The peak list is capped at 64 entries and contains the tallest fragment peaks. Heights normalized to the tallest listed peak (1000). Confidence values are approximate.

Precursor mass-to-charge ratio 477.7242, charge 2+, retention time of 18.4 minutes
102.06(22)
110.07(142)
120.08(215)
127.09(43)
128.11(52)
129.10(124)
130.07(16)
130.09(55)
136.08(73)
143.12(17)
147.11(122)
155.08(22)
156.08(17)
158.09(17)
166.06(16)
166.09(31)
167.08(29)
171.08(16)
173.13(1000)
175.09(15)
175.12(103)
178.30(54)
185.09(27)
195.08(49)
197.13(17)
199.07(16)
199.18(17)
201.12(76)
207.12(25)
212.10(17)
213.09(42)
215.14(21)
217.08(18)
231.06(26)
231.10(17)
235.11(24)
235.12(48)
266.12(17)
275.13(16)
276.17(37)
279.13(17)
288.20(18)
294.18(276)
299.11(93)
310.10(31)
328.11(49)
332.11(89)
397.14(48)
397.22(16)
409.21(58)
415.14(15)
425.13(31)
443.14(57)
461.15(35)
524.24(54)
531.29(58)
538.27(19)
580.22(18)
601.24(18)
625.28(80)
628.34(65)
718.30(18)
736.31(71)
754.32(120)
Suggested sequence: SIETDDFK, 0.99
Modifications: none
Elemental formula: C41H63N9O17
Monoisotopic mass: 953.4342 Da
Share of listed intensity explained: 63%
Backbone bonds with an ion: 6 of 7
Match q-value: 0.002
Protein: Chitinase (O3P69_011199, A0AAW0STD4)
Location: 363-370
Precursor neutral mass: 953.434 Da
Termini: one end was not made by the enzyme
Fragment ions: [(173.13, "a2"), (294.18, "y2"), (120.08, "immonium F"), (129.10, "y1-H2O"), (147.11, "y1"), (754.32, "y6"), (332.11, "int. TDD"), (625.28, "y5"), (201.12, "b2"), (736.31, "y6-H2O"), (409.21, "y3"), (130.09, "y1-NH3"), (524.24, "y4"), (213.09, "int. ET-H2O"), (276.17, "y2-H2O"), (461.15, "int. ETDD"), (231.06, "int. DD"), (102.06, "immonium E"), (217.08, "int. TD"), (231.10, "int. ET"), (199.07, "int. TD-H2O")]

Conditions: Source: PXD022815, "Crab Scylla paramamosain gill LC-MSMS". The sample was taken from Scylla paramamosain. Protein cleavage by trypsin. Spectra were acquired by HCD fragmentation; the instrument was Orbitrap Fusion Lumos.